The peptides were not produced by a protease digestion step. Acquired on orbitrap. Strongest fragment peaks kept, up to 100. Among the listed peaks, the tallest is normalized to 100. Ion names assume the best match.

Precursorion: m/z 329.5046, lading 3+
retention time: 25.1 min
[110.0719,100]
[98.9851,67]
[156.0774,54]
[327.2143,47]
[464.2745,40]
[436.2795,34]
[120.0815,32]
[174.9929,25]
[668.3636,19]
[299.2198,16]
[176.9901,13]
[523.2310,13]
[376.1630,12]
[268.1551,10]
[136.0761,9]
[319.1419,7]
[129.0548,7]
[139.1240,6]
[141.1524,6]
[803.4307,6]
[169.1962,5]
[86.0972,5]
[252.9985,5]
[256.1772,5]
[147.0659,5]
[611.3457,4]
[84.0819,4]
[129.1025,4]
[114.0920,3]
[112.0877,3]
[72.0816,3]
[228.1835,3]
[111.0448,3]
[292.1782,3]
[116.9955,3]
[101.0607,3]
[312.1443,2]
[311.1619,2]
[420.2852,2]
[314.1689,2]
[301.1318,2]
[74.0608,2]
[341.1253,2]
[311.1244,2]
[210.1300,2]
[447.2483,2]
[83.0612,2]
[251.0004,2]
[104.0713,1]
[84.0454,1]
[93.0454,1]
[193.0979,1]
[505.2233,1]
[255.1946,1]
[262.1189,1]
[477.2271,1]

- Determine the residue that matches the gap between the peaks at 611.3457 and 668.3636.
  Peak-to-peak difference 57.0179; matches glycine (G), residue mass 57.0215.

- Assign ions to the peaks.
  156.08 y1 +H
319.14 y2 +Y
376.16 y3 +G
523.23 y4 +F
262.12 y4++
256.18 b2 +RV
327.21 b3 +A
464.27 b4 +H
611.35 b5 +F
668.36 b6 +G
301.13 y2-H2O
505.22 y4-H2O
447.25 b4-NH3
228.18 a2
299.22 a3
436.28 a4
72.08 imm. V
110.07 imm. H
112.09 imm. R-NH3
120.08 imm. F
136.08 imm. Y

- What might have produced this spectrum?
  RVAHFGYH
Posterior probability: 0.99

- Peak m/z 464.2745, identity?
  At m/z 464.2745 the ion is b4, which denotes the first 4 residues (RVAH), charge 1+.

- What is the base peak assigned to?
  m/z 110.0719 = imm. H; the immonium ion of histidine.

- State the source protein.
  NADH dehydrogenase [ubiquinone] 1 alpha subcomplex subunit 1 (NDUFA1, O15239), residues 37 to 44.